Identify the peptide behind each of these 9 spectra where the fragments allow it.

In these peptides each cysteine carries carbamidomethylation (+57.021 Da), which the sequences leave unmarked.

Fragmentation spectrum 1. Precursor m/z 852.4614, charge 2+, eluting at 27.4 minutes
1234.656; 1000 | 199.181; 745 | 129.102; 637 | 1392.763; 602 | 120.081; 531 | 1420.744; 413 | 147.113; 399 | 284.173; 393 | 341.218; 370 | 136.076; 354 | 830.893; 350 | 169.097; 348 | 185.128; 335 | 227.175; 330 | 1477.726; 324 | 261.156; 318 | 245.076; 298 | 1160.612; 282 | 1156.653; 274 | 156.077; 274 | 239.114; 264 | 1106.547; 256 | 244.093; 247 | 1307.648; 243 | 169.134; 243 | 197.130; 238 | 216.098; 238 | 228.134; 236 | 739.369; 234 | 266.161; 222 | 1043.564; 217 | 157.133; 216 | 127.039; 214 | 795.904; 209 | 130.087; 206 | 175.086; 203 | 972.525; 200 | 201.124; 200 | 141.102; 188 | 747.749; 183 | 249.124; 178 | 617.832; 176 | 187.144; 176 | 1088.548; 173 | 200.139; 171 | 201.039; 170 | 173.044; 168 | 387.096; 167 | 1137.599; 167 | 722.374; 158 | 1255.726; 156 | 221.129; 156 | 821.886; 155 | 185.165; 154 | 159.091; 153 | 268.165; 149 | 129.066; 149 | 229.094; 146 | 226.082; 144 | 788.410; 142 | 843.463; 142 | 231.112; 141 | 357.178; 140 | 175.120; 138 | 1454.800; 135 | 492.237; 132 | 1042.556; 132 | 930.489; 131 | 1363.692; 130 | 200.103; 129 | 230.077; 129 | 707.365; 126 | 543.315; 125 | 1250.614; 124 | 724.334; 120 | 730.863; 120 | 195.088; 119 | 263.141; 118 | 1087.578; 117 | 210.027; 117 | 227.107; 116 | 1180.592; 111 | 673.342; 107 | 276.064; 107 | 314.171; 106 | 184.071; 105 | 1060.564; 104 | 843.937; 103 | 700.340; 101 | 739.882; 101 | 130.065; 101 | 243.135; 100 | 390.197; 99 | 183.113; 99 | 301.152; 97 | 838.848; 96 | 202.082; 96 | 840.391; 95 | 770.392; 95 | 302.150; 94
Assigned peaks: -
Top hit: unidentified
Measured neutral mass: 1702.908 Da

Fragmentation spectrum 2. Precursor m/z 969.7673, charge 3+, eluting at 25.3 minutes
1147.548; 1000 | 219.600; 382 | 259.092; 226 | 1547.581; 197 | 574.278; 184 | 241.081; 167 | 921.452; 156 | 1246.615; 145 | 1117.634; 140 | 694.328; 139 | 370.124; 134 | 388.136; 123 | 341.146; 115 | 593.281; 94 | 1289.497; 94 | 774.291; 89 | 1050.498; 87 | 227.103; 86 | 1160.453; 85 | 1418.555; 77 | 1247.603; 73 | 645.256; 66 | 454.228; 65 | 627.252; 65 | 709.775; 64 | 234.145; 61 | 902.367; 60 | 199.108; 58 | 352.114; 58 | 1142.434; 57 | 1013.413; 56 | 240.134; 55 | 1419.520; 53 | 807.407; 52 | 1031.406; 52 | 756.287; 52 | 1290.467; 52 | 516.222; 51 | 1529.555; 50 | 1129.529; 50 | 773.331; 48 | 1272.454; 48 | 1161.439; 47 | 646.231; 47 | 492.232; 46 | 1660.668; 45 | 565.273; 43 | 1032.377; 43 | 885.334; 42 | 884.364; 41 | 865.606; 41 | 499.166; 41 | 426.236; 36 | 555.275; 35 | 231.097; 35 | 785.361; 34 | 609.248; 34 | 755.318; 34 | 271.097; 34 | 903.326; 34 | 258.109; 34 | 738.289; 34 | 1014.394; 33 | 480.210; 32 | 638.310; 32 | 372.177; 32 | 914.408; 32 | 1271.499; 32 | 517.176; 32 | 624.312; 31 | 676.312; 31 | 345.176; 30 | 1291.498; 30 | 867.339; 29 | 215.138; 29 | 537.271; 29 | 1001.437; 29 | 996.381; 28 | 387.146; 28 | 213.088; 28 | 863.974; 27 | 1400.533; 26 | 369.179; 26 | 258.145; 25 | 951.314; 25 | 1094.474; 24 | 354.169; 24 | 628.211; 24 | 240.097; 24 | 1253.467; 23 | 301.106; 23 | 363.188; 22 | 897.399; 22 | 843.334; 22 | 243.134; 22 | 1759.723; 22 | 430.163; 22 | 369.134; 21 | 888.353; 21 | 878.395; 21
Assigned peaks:
* 234.145 = y2 +SK
* 363.188 = y3 +E
* 492.232 = y4 +E
* 593.281 = y5 +T
* 694.328 = y6 +T
* 807.407 = y7 +L
* 921.452 = y8 +N
* 1050.498 = y9 +E
* 1147.548 = y10 +P
* 574.278 = y10++
* 1246.615 = y11 +V
* 258.145 = b2 +EK
* 516.222 = b4 +EE
* 773.331 = b6 +EQ
* 902.367 = b7 +E
* 1031.406 = b8 +E
* 1160.453 = b9 +E
* 1289.497 = b10 +E
* 645.256 = b10++
* 1418.555 = b11 +E
* 709.775 = b11++
* 1547.581 = b12 +E
* 774.291 = b12++
* 1660.668 = b13 +I
* 1759.723 = b14 +V
* 345.176 = y3-H2O
* 676.312 = y6-H2O
* 1129.529 = y10-H2O
* 565.273 = y10-H2O++
* 240.134 = b2-H2O
* 369.179 = b3-H2O
* 627.252 = b5-H2O
* 755.318 = b6-H2O
* 884.364 = b7-H2O
* 885.334 = b7-NH3
* 1013.413 = b8-H2O
* 1014.394 = b8-NH3
* 1142.434 = b9-H2O
* 1271.499 = b10-H2O
* 1272.454 = b10-NH3
* 1400.533 = b11-H2O
* 1529.555 = b12-H2O
* 199.108 = int(PE-CO)
* 213.088 = int(TE-H2O)
* 215.138 = int(LT)
* 227.103 = int(PE)
* 231.097 = int(TE)
* 240.097 = int(EQ-H2O)
* 241.081 = int(EE-H2O)
* 243.134 = int(EI)
* 258.109 = int(EQ)
* 259.092 = int(EE)
* 341.146 = int(PEN)
* 354.169 = int(EEI-H2O)
* 370.124 = int(EEE-H2O)
* 372.177 = int(EEI)
* 388.136 = int(EEE)
* 454.228 = int(PENL)
* 517.176 = int(EEEE)
* 555.275 = int(PENLT)
Top hit: EKEEEQEEEEEEIVPENLTTEESK picked at isotope +1
Match probability: 0.99
Elemental formula: C119H188N28O56 | Theoretical neutral mass: 2905.2724 Da | Cleavages seen: 19 of 23 | Measured neutral mass: 2906.280 Da (M+1 peak)

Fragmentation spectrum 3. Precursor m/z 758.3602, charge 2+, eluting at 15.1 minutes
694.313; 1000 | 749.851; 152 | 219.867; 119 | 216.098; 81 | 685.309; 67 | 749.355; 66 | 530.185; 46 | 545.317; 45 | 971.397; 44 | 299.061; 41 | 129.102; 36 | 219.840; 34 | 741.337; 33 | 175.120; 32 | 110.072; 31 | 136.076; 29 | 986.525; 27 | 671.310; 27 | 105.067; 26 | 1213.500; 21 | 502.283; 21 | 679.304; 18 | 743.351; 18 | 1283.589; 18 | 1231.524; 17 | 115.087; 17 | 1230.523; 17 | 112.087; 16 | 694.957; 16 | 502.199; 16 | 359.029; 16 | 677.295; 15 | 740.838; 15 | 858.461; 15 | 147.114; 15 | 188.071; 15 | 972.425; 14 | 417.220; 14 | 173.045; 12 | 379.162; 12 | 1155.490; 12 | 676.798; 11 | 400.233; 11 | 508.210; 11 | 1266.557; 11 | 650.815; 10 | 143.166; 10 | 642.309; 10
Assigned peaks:
* 147.114 = y1 +K
* 545.317 = y4 +QNR
* 650.815 = y10++
* 216.098 = b2 +SQ
* 379.162 = b3 +Y
* 508.210 = b4 +E
* 749.355 = b6 +QL
* 971.397 = b8 +AE(na)
* 1213.500 = b10 +QN
* 685.309 = b11++ +R
* 129.102 = y1-H2O
* 400.233 = y3-NH3
* 679.304 = y5-NH3
* 1283.589 = y10-NH3
* 642.309 = y10-NH3++
* 676.798 = b11-NH3++
* 749.851 = parent-NH3++
* 112.087 = Imm-R-NH3
* 136.076 = Imm-Y
* 677.295 = b11-NH3++ isotope
Top hit: SQYEQLAEQNRK plus a sodium ion in place of a proton (+21.982 Da), site not determined
Match probability: 0.90
Measured neutral mass: 1514.706 Da

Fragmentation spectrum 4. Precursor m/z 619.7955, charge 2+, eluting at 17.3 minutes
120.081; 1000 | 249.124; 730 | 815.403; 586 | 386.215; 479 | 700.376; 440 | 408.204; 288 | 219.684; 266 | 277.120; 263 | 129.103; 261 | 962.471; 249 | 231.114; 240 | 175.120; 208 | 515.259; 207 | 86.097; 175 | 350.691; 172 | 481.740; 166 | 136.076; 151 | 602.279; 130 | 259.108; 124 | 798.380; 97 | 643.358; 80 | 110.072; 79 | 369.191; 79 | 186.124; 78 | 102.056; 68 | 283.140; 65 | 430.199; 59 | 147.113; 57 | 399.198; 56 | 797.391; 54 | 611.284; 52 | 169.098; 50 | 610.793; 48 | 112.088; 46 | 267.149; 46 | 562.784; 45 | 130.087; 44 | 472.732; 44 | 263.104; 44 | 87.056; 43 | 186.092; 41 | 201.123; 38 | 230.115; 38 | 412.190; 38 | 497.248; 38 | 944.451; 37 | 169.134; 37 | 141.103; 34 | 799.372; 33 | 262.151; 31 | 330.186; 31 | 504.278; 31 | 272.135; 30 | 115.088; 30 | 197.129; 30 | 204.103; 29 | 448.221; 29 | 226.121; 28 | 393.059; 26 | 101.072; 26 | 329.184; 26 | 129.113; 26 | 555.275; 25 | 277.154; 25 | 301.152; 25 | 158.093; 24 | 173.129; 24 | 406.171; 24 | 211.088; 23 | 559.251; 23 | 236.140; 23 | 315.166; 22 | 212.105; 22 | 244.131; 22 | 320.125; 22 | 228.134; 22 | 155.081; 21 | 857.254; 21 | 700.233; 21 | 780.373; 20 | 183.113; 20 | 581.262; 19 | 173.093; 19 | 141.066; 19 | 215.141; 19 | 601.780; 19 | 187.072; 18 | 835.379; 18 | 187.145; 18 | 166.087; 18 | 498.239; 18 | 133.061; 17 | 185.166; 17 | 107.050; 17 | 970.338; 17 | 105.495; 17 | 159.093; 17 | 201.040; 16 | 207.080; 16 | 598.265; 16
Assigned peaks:
* 175.120 = y1 +R
* 386.215 = y3 +PN
* 515.259 = y4 +E
* 643.358 = y5 +K
* 700.376 = y6 +G
* 350.691 = y6++
* 815.403 = y7 +N(deam)
* 408.204 = y7++
* 962.471 = y8 +F
* 481.740 = y8++
* 555.275 = y9++ +F
* 277.120 = b2 +EF
* 158.093 = y1-NH3
* 272.135 = y2-NH3
* 369.191 = y3-NH3
* 497.248 = y4-H2O
* 797.391 = y7-H2O
* 798.380 = y7-NH3
* 399.198 = y7-H2O++
* 472.732 = y8-H2O++
* 259.108 = b2-H2O
* 102.056 = a1
* 249.124 = a2
* 610.793 = parent-H2O++
* 611.284 = parent-NH3++
* 186.124 = int(GK)
* 212.105 = int(PN)
* 263.104 = int(FN(deam))
* 301.152 = int(N(deam)GK)
* 315.166 = int(GKE)
* 320.125 = int(FN(deam)G)
* 448.221 = int(FN(deam)GK)
* 87.056 = Imm-N
* 112.088 = Imm-R-NH3
* 120.081 = Imm-F
* 129.113 = Imm-R
Top hit: EFFN(deam)GKEPNR
Match probability: 0.99
Elemental formula: C55H79N15O18 | Theoretical neutral mass: 1237.5728 Da | Cleavages seen: 8 of 9 | Measured neutral mass: 1237.576 Da

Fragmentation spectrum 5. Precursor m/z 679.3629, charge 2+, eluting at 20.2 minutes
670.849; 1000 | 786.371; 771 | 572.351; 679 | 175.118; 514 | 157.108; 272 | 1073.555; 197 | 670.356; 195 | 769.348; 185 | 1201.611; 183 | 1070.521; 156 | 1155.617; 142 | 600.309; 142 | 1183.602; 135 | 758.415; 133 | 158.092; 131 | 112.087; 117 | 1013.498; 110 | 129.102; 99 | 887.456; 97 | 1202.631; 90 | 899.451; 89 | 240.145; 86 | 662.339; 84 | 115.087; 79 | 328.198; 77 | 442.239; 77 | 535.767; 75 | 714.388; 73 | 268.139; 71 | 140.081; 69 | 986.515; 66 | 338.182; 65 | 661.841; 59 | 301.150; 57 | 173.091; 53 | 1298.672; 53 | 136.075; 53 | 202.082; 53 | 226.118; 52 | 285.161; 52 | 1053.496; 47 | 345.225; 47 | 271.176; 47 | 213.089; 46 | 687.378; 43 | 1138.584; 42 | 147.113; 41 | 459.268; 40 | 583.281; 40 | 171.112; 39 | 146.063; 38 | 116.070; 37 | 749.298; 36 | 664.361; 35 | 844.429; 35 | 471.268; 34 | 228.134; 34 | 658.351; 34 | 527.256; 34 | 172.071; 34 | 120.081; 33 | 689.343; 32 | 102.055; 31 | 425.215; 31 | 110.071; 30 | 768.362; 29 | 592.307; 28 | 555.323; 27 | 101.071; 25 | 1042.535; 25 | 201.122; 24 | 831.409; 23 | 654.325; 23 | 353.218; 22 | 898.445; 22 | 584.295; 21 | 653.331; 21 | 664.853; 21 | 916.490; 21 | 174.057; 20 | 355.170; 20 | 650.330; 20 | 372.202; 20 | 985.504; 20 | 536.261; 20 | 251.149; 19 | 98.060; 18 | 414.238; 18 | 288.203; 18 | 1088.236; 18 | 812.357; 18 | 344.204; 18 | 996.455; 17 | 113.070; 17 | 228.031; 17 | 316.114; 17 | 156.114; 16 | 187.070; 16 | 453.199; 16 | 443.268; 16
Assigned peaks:
* 175.118 = y1 +R
* 288.203 = y2 +L
* 345.225 = y3 +G
* 459.268 = y4 +N
* 572.351 = y5 +I
* 687.378 = y6 +D
* 758.415 = y7 +A
* 887.456 = y8 +E
* 986.515 = y9 +V
* 1073.555 = y10 +S
* 1201.611 = y11 +Q
* 372.202 = b3 +RQS
* 471.268 = b4 +V
* 600.309 = b5 +E
* 786.371 = b7 +AD
* 899.451 = b8 +I
* 1013.498 = b9 +N
* 1070.521 = b10 +G
* 535.767 = b10++
* 1183.602 = b11 +L
* 592.307 = b11++
* 157.108 = y1-H2O
* 158.092 = y1-NH3
* 271.176 = y2-NH3
* 328.198 = y3-NH3
* 442.239 = y4-NH3
* 555.323 = y5-NH3
* 268.139 = b2-NH3
* 355.170 = b3-NH3
* 583.281 = b5-NH3
* 653.331 = b6-H2O
* 654.325 = b6-NH3
* 768.362 = b7-H2O
* 769.348 = b7-NH3
* 1053.496 = b10-NH3
* 527.256 = b10-NH3++
* 344.204 = a3
* 443.268 = a4
* 985.504 = a9
* 1155.617 = a11
* 670.356 = parent-H2O++
* 670.849 = parent-NH3++
* 171.112 = int(GL)
* 172.071 = int(NG)
* 187.070 = int(AD)
* 228.134 = int(IN)
* 316.114 = int(EAD)
* 101.071 = Imm-Q
* 102.055 = Imm-E
* 112.087 = Imm-R-NH3
Top hit: RQSVEADINGLR
Match probability: 0.99
Elemental formula: C55H96N20O20 | Theoretical neutral mass: 1356.7110 Da | Cleavages seen: 11 of 11 | Measured neutral mass: 1356.711 Da

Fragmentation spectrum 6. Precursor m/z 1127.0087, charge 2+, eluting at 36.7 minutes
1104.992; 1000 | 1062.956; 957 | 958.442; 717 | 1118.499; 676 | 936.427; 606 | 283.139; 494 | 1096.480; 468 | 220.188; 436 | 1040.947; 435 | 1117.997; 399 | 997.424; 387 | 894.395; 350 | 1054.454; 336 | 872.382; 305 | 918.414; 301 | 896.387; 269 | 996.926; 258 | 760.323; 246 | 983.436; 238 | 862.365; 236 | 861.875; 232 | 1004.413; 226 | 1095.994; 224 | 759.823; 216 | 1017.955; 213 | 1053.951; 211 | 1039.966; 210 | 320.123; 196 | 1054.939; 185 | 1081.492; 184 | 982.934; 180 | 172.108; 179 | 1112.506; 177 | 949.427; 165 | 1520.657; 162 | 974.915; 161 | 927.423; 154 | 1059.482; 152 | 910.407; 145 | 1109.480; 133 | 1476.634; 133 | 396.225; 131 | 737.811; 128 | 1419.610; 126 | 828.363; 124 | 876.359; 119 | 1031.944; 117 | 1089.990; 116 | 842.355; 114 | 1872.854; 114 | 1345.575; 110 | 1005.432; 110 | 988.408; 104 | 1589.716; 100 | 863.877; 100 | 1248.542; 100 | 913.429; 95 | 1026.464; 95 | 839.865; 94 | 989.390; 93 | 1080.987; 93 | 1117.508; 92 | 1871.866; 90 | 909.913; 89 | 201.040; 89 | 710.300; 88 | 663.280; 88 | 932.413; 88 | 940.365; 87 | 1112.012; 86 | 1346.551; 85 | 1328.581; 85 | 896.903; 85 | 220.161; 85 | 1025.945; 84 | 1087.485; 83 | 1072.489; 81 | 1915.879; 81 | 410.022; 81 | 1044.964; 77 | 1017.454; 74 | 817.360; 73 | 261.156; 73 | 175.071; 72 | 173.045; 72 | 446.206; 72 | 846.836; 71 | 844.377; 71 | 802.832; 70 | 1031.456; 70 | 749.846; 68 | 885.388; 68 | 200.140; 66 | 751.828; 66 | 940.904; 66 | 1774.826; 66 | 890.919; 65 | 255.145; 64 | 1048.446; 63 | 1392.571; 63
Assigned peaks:
* 261.156 = y3 +GGK
* 1004.413 = y9
* 1117.508 = y10 +I
* 1248.542 = y11 +M
* 1419.610 = y13 +GN
* 710.300 = y13++
* 1520.657 = y14 +T
* 909.913 = y17++ +GQI
* 1915.879 = y18 +P
* 958.442 = y18++
* 1039.966 = y19++ +Y
* 175.071 = b2 +SS
* 1345.575 = y12-NH3
* 751.828 = y14-H2O++
* 949.427 = y18-H2O++
* 1031.456 = y19-NH3++
* 320.123 = b3-H2O
* 817.360 = b8-NH3
* 1392.571 = b13-NH3
* 1117.997 = parent-H2O++
* 1118.499 = parent-NH3++
* 283.139 = int(PGQ)
* 396.225 = int(PGQI)
* 910.407 = y17++ isotope
Top hit: SSYPGQITGNMICVGFLEGGK and a potassium ion in place of a proton (+37.956 Da), position not fixed by the fragments
Match probability: 0.40
Measured neutral mass: 2252.003 Da

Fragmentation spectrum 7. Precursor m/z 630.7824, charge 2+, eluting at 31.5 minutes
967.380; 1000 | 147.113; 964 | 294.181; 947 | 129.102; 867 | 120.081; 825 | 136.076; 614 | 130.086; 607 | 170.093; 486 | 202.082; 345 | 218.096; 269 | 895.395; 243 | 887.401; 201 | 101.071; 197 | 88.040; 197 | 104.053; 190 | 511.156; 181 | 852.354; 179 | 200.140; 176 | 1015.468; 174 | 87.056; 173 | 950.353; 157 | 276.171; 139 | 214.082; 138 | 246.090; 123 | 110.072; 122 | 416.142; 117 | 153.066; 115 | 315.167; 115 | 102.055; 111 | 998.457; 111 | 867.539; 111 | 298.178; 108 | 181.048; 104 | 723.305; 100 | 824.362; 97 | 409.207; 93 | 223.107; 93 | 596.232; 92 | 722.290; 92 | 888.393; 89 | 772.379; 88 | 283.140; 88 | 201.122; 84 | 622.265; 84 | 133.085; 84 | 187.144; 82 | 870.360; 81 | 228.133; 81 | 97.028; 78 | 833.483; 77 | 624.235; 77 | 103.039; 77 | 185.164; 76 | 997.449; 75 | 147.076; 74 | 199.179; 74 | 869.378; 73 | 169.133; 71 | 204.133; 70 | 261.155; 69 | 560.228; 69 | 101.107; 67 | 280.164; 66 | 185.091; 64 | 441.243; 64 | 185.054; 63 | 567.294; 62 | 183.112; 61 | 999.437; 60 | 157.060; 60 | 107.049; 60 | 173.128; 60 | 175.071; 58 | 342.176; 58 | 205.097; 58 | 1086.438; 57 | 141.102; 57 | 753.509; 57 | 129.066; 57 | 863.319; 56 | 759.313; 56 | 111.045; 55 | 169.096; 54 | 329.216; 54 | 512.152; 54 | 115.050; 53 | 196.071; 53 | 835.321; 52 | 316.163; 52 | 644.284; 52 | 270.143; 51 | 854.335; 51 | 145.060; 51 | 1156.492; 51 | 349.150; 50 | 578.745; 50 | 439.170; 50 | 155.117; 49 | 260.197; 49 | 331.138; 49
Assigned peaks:
* 147.113 = y1 +K
* 294.181 = y2 +F
* 409.207 = y3 +D
* 560.228 = y4 +E(na)
* 772.379 = y6 +LV
* 887.401 = y7 +D
* 1015.468 = y8 +Q
* 246.090 = b2 +NM
* 852.354 = b7
* 967.380 = b8 +D
* 129.102 = y1-H2O
* 130.086 = y1-NH3
* 276.171 = y2-H2O
* 997.449 = y8-H2O
* 998.457 = y8-NH3
* 835.321 = b7-NH3
* 950.353 = b8-NH3
* 87.056 = a1
* 218.096 = a2
* 824.362 = a7
* 622.265 = parent-NH3++
* 88.040 = Imm-D
* 101.071 = Imm-Q
* 101.107 = Imm-K
* 104.053 = Imm-M
* 120.081 = Imm-F
Top hit: NMQDLVEDFK, carrying a sodium ion in place of a proton (+21.982 Da) at an undetermined site
Match probability: 0.90
Measured neutral mass: 1259.550 Da

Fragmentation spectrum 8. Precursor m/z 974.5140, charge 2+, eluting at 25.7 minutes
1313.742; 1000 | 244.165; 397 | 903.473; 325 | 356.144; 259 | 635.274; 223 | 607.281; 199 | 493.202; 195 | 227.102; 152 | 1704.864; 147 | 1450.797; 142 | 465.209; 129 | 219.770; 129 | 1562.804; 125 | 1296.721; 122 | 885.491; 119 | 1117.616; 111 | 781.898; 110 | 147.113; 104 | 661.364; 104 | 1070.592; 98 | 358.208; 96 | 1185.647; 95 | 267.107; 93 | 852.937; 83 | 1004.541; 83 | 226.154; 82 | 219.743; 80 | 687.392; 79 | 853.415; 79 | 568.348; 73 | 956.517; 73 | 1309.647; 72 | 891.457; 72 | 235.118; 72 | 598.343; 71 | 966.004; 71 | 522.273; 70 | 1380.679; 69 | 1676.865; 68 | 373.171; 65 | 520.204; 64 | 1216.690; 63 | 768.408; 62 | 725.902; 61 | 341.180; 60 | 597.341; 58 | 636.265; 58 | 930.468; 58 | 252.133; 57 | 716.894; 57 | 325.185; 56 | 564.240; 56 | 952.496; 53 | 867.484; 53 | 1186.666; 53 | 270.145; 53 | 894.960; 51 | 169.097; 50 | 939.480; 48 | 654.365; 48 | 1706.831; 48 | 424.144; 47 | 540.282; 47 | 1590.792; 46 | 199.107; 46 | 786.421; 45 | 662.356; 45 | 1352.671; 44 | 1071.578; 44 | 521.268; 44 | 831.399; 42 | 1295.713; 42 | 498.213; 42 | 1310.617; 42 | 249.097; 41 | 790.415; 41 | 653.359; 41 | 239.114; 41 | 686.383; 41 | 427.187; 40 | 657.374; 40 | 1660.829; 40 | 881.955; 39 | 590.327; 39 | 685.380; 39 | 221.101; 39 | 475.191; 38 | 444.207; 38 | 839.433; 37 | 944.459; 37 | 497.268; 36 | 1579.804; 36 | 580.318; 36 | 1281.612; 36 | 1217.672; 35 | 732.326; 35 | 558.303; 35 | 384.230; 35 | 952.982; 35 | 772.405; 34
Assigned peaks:
* 147.113 = y1 +K
* 244.165 = y2 +P
* 358.208 = y3 +N
* 568.348 = y5 +PL
* 790.415 = y7 +E(na)A
* 891.457 = y8 +T
* 1004.541 = y9 +L
* 1117.616 = y10 +L
* 1216.690 = y11 +V
* 1313.742 = y12 +P
* 657.374 = y12++
* 1450.797 = y13 +H
* 725.902 = y13++
* 903.473 = y16++ +PEE
* 498.213 = b5
* 635.274 = b6 +H
* 732.326 = b7 +P
* 831.399 = b8 +V
* 1309.647 = b12
* 1380.679 = b13 +A
* 1590.792 = b15 +PL
* 1704.864 = b16 +N
* 852.937 = b16++
* 226.154 = y2-H2O
* 341.180 = y3-NH3
* 772.405 = y7-H2O
* 1295.713 = y12-H2O
* 1296.721 = y12-NH3
* 716.894 = y13-H2O++
* 1562.804 = y14-NH3
* 781.898 = y14-NH3++
* 894.960 = y16-NH3++
* 930.468 = y17-NH3++
* 607.281 = a6
* 1676.865 = a16
* 966.004 = parent-NH3++
* 169.097 = int(AP)
* 199.107 = int(PE-CO)
* 227.102 = int(PE)
* 235.118 = int(HP)
* 239.114 = int(EH-CO)
* 249.097 = int(EH-H2O)
* 267.107 = int(EH)
* 325.185 = int(PLN)
* 356.144 = int(PEE)
* 493.202 = int(PEEH)
Top hit: AAPEEHPVLLTEAPLNPK with a sodium ion in place of a proton (+21.982 Da); the site is not settled
Match probability: 0.90
Measured neutral mass: 1947.013 Da

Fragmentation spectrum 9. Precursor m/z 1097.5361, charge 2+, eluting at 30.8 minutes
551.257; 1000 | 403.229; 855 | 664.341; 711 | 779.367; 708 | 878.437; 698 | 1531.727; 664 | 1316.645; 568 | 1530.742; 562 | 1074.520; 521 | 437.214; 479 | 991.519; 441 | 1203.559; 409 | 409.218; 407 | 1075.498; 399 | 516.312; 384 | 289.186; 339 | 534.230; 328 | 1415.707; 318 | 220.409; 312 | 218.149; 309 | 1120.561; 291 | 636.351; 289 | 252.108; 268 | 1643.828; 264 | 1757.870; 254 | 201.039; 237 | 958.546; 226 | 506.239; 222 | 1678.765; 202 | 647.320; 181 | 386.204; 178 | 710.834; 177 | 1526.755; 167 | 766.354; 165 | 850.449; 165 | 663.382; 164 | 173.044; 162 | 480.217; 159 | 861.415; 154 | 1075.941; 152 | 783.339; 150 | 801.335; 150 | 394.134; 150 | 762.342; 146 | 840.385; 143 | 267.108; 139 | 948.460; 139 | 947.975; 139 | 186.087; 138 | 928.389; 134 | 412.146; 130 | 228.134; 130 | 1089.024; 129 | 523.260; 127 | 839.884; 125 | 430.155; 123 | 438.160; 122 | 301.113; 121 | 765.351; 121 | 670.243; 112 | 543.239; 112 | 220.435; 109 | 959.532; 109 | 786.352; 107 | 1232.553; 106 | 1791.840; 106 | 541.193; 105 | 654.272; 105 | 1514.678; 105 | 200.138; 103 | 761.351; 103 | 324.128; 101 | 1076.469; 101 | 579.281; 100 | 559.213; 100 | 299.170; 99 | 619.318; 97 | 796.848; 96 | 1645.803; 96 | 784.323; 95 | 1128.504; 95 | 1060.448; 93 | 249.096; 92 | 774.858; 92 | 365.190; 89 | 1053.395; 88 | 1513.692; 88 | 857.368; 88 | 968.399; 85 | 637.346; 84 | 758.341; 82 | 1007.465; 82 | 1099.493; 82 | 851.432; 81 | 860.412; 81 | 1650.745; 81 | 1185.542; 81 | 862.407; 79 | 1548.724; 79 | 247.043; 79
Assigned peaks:
* 218.149 = y2 +AK
* 289.186 = y3 +A
* 403.229 = y4 +N
* 516.312 = y5 +I
* 663.382 = y6 +F
* 1074.520 = y10
* 1203.559 = y11 +E
* 1316.645 = y12 +L
* 1415.707 = y13 +V
* 1530.742 = y14 +D
* 1643.828 = y15 +I
* 1757.870 = y16 +N
* 947.975 = y17++ +H
* 437.214 = b4
* 551.257 = b5 +N
* 664.341 = b6 +I
* 779.367 = b7 +D
* 878.437 = b8 +V
* 991.519 = b9 +L
* 1120.561 = b10 +E
* 710.834 = b13++ +GNE
* 766.354 = b14++ +Q(-nh3)
* 1678.765 = b15 +F
* 839.884 = b15++
* 1791.840 = b16 +I
* 200.138 = y2-H2O
* 386.204 = y4-NH3
* 1185.542 = y11-H2O
* 534.230 = b5-NH3
* 647.320 = b6-NH3
* 761.351 = b7-H2O
* 762.342 = b7-NH3
* 861.415 = b8-NH3
* 1513.692 = b14-H2O
* 1514.678 = b14-NH3
* 409.218 = a4
* 523.260 = a5
* 1089.024 = parent-NH3++
* 186.087 = int(NA)
* 228.134 = int(NI)
* 249.096 = int(EH-H2O)
* 252.108 = int(HN)
* 267.108 = int(EH)
* 299.170 = int(INA)
* 301.113 = int(EGN)
* 324.128 = int(GEH)
* 365.190 = int(HNI)
* 412.146 = int(GNEQ(-nh3))
* 430.155 = int(EGNE)
* 480.217 = int(HNID)
* 840.385 = b15++ isotope
Top hit: LGEHNIDVLEGNEQ(-nh3)FINAAK
Match probability: 0.45
Also possible: LGEHNIDVLEGN(-nh3)EQFINAAK (prob. 0.30)
These differ only in where the modification sits.
Measured neutral mass: 2193.058 Da

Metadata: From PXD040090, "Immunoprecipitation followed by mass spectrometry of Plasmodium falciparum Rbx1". Source organism: Plasmodium falciparum 3D7. Protease: trypsin. Acquisition: HCD on Q Exactive HF.